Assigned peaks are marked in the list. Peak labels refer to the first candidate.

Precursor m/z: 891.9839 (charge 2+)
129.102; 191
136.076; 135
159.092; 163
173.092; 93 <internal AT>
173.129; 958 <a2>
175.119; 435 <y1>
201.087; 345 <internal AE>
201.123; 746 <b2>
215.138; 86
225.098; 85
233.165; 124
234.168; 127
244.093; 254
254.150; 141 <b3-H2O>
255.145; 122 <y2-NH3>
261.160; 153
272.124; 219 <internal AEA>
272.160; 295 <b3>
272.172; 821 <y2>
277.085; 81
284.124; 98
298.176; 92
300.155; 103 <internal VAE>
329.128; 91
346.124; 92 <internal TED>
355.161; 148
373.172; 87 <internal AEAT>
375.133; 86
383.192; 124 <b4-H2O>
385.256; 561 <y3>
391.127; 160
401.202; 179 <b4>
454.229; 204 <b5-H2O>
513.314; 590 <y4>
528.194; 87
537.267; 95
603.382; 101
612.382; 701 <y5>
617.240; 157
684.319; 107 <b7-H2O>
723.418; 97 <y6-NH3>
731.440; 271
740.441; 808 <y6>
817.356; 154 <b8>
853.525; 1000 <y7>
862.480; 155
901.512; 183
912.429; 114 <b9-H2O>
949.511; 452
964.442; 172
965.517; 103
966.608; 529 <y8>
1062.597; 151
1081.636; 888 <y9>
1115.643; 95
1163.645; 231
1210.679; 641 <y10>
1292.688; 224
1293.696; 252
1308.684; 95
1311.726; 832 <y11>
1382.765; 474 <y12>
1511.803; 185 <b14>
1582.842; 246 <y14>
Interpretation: TVAEATEDILQVQLPR, secure, 99%
Modifications: none | Theoretical neutral mass: 1781.9523 Da | Precursor mass error: +0.5 ppm | Cleavages seen: 14 of 15 | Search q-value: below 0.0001 | Source protein: Probable imidazolonepropionase (amdhd1, A0A8P4KDE5) | Location: 199-214 | Taxon: Dicentrarchus labrax | Observed mass: 1781.953 Da | Order not shown by the fragments: T1-V2

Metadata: In terms of species, the sample is from Dicentrarchus labrax. Sample details: material: liver; time: 85 days of feeding. Proteins were subjected to digestion with trypsin. The data come from Q Exactive.